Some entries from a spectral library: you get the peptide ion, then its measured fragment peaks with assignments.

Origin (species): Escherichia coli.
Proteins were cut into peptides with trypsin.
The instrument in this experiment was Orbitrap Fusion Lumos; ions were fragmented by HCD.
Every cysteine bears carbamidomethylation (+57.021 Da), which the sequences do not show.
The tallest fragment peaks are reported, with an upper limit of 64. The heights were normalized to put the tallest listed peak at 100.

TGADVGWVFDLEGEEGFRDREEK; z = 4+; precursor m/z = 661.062
m/z = 1099.515; y = 7; assignment = y18++
m/z = 1053.562; y = 5
m/z = 1048.476; y = 10; assignment = b10
m/z = 977.964; y = 23; assignment = y16++
m/z = 942.460; y = 15
m/z = 928.430; y = 100; assignment = y15++
m/z = 919.925; y = 10; assignment = y15-NH3++
m/z = 919.426; y = 8; assignment = y15-H2O++
m/z = 898.945; y = 5
m/z = 864.380; y = 4
m/z = 859.949; y = 7
m/z = 854.895; y = 65; assignment = y14++
m/z = 851.442; y = 14
m/z = 847.395; y = 7; assignment = y22+++
m/z = 845.890; y = 9; assignment = y14-H2O++
m/z = 828.391; y = 11; assignment = y21+++
m/z = 812.937; y = 11
m/z = 812.435; y = 5
m/z = 805.378; y = 7
m/z = 804.712; y = 9; assignment = y20+++
m/z = 797.382; y = 31; assignment = y13++
m/z = 790.849; y = 6
m/z = 786.380; y = 20; assignment = b8
m/z = 768.370; y = 6; assignment = b8-H2O
m/z = 767.038; y = 6
m/z = 766.372; y = 5; assignment = y19+++
m/z = 740.840; y = 40; assignment = y12++
m/z = 733.834; y = 4
m/z = 733.680; y = 18
m/z = 733.345; y = 7; assignment = y18+++
m/z = 702.363; y = 8
m/z = 687.312; y = 23; assignment = b7
m/z = 676.318; y = 33
m/z = 669.301; y = 13; assignment = b7-H2O
m/z = 659.317; y = 5; assignment = a7
m/z = 657.315; y = 6
m/z = 655.997; y = 5
m/z = 655.343; y = 5
m/z = 652.312; y = 5; assignment = y16+++
m/z = 646.308; y = 4
m/z = 633.320; y = 4
m/z = 619.288; y = 21; assignment = y15+++
m/z = 618.337; y = 5
m/z = 612.270; y = 4
m/z = 559.837; y = 4
m/z = 543.852; y = 6
m/z = 518.764; y = 4; assignment = y8++
m/z = 501.232; y = 7; assignment = b6
m/z = 444.210; y = 11; assignment = b5
m/z = 393.694; y = 4
m/z = 362.172; y = 5; assignment = internal-VFD
m/z = 351.685; y = 4
m/z = 345.142; y = 8; assignment = b4
m/z = 344.160; y = 4
m/z = 343.177; y = 4; assignment = internal-VGW
m/z = 279.135; y = 8
m/z = 263.103; y = 8; assignment = internal-FD
m/z = 244.109; y = 4; assignment = internal-GW
m/z = 230.114; y = 4; assignment = b3
m/z = 201.124; y = 4
m/z = 178.288; y = 42
m/z = 159.092; y = 8; assignment = W immonium
m/z = 159.077; y = 10; assignment = b2
m/z = 157.134; y = 4
Est. probability: 98%

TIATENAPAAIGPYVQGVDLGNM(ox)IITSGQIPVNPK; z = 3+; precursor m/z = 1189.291
m/z = 1959.991; y = 8
m/z = 1812.958; y = 5; assignment = y17
m/z = 1753.914; y = 5; assignment = b18
m/z = 1721.755; y = 4
m/z = 1709.793; y = 4
m/z = 1599.795; y = 4
m/z = 1598.837; y = 5
m/z = 1584.846; y = 11; assignment = y15
m/z = 1506.776; y = 34
m/z = 1498.269; y = 5
m/z = 1473.753; y = 5
m/z = 1469.763; y = 5; assignment = b15
m/z = 1452.761; y = 4
m/z = 1433.268; y = 21; assignment = y28++
m/z = 1416.720; y = 4
m/z = 1416.333; y = 3
m/z = 1411.643; y = 4
m/z = 1349.728; y = 5
m/z = 1313.703; y = 5; assignment = y25++
m/z = 1305.598; y = 4
m/z = 1297.145; y = 4
m/z = 1266.745; y = 7; assignment = y12
m/z = 1263.649; y = 5
m/z = 1257.160; y = 27; assignment = y24++
m/z = 1204.256; y = 4
m/z = 1184.305; y = 4
m/z = 1183.620; y = 5; assignment = precursor-NH3+++
m/z = 1182.944; y = 5
m/z = 1158.247; y = 3
m/z = 1153.660; y = 10; assignment = y11
m/z = 1110.582; y = 6; assignment = b12
m/z = 1091.899; y = 4
m/z = 1053.560; y = 38; assignment = b11
m/z = 1049.057; y = 8; assignment = y20++
m/z = 1040.576; y = 26; assignment = y10
m/z = 1036.537; y = 7; assignment = b11-NH3
m/z = 1035.548; y = 10; assignment = b11-H2O
m/z = 986.482; y = 4
m/z = 985.026; y = 3; assignment = y19++
m/z = 950.225; y = 3
m/z = 940.478; y = 11; assignment = b10
m/z = 939.529; y = 9; assignment = y9
m/z = 883.766; y = 3
m/z = 869.440; y = 7; assignment = b9
m/z = 854.468; y = 3
m/z = 852.495; y = 15; assignment = y8
m/z = 830.927; y = 3
m/z = 826.014; y = 3
m/z = 771.804; y = 3
m/z = 701.349; y = 22; assignment = b7
m/z = 684.319; y = 4; assignment = b7-NH3
m/z = 683.337; y = 11; assignment = b7-H2O
m/z = 667.417; y = 12; assignment = y6
m/z = 554.331; y = 100; assignment = y5
m/z = 537.305; y = 5; assignment = y5-NH3
m/z = 522.020; y = 3
m/z = 425.906; y = 4
m/z = 417.782; y = 3
m/z = 381.700; y = 3
m/z = 358.209; y = 14; assignment = y3
m/z = 311.172; y = 5; assignment = internal-PVN
m/z = 244.166; y = 21; assignment = y2
m/z = 242.187; y = 4
m/z = 178.287; y = 40
Est. probability: 99%

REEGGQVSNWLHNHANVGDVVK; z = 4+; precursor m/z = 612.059
m/z = 1189.610; y = 6; assignment = y11
m/z = 1052.551; y = 6; assignment = y10
m/z = 1050.985; y = 6; assignment = b19++
m/z = 982.477; y = 9
m/z = 957.441; y = 16; assignment = b9
m/z = 938.508; y = 8; assignment = y9
m/z = 894.963; y = 20; assignment = y16++
m/z = 854.418; y = 29
m/z = 845.429; y = 81; assignment = y15++
m/z = 843.398; y = 9; assignment = b8
m/z = 837.418; y = 13; assignment = y15-NH3++ isotope
m/z = 836.918; y = 10; assignment = y15-NH3++
m/z = 822.888; y = 8; assignment = b14++
m/z = 801.913; y = 40; assignment = y14++
m/z = 801.449; y = 10; assignment = y8
m/z = 793.401; y = 6; assignment = y14-NH3++
m/z = 781.317; y = 9
m/z = 767.374; y = 6
m/z = 756.367; y = 24; assignment = b7
m/z = 744.892; y = 28; assignment = y13++
m/z = 734.017; y = 11; assignment = b20+++
m/z = 730.412; y = 23; assignment = y7
m/z = 728.372; y = 8; assignment = a7
m/z = 722.843; y = 8
m/z = 700.993; y = 29; assignment = b19+++
m/z = 695.319; y = 9
m/z = 657.297; y = 100; assignment = b6
m/z = 651.852; y = 36; assignment = y12++
m/z = 643.978; y = 6
m/z = 629.302; y = 9; assignment = a6
m/z = 616.367; y = 6; assignment = y6
m/z = 608.053; y = 76; assignment = precursor-NH3++++ isotope
m/z = 607.803; y = 59; assignment = precursor-NH3++++
m/z = 603.798; y = 11
m/z = 603.548; y = 19
m/z = 603.300; y = 9
m/z = 597.312; y = 7
m/z = 595.309; y = 21; assignment = y11++
m/z = 572.607; y = 12; assignment = b15+++
m/z = 572.265; y = 6; assignment = b10++
m/z = 564.290; y = 20; assignment = y15+++ isotope
m/z = 563.955; y = 14; assignment = y15+++
m/z = 555.966; y = 11
m/z = 548.927; y = 11; assignment = b14+++
m/z = 546.265; y = 28
m/z = 545.746; y = 5
m/z = 539.930; y = 8
m/z = 539.596; y = 5
m/z = 529.238; y = 24; assignment = b5
m/z = 526.780; y = 8; assignment = y10++
m/z = 517.300; y = 11; assignment = y5
m/z = 472.217; y = 7; assignment = b4
m/z = 422.203; y = 12; assignment = b8++
m/z = 415.195; y = 5; assignment = b3
m/z = 401.216; y = 19
m/z = 378.687; y = 10; assignment = b7++
m/z = 371.169; y = 6
m/z = 345.251; y = 10; assignment = y3
m/z = 329.152; y = 15; assignment = b6++
m/z = 246.182; y = 6; assignment = y2
m/z = 243.110; y = 6; assignment = internal-GGQ
m/z = 242.187; y = 42
m/z = 178.287; y = 18
m/z = 159.092; y = 14; assignment = W immonium
Est. probability: 99%